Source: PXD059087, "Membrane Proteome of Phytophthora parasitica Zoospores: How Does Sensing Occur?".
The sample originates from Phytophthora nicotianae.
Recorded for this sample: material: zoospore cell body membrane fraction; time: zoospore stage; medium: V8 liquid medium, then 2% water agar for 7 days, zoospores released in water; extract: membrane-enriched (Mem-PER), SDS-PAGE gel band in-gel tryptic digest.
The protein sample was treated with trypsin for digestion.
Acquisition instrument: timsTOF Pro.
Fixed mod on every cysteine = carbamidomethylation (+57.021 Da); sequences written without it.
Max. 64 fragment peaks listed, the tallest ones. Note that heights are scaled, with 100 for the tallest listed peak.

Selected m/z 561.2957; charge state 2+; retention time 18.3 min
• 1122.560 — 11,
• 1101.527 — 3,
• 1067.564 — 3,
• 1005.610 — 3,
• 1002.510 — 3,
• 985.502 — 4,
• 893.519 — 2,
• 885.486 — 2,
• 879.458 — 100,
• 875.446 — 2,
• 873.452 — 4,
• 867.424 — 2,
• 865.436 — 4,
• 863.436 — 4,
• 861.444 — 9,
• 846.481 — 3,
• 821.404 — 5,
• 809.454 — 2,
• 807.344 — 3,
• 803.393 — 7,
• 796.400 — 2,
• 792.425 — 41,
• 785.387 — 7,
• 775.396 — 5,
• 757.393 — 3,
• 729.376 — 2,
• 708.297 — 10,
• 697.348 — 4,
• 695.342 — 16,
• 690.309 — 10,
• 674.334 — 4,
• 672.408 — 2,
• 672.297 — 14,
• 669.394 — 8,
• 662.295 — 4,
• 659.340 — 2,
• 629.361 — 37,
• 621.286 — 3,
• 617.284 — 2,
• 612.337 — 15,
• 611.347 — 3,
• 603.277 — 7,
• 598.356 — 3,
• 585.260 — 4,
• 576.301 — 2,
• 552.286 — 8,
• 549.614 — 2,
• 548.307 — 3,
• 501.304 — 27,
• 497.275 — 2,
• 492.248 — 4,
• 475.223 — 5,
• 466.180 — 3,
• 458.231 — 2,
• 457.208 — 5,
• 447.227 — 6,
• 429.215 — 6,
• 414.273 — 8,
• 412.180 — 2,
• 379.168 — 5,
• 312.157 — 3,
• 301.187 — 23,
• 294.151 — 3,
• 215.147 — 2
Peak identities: 301.187 y3+; 312.157 b3-H2O+; 414.273 y4+; 475.223 b4-H2O+; 492.248 LSYQ internal; 501.304 y5+; 552.286 precursor-H2O++; 603.277 b5-H2O+; 611.347 y6-H2O+; 612.337 y6-NH3+; 621.286 b5+; 629.361 y6+; 690.309 b6-H2O+; 775.396 y7-NH3+; 792.425 y7+; 803.393 b7-H2O+; 821.404 b7+; 861.444 y8-H2O+; 879.458 y8+
Shortlist: {"ELSYQSLPGK": "99%"}
PTMs: none; Monoisotopic mass: 1120.5764 Da; Precursor mass error: +0.4 ppm; Intensity explained: 63%; Bond coverage: 6 of 9; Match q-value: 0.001; Precursor neutral mass: 1120.577 Da; Order not fixed by the main ion series: E1-L2, P8-K10
Probably mixed in: KADIGIAM[Oxidation]GIM[Oxidation]GSAVSK (3+, m/z 560.96): 548.307 y6+; 598.356 b6+; 669.394 b7+; 695.342 y7+; 873.452 b9+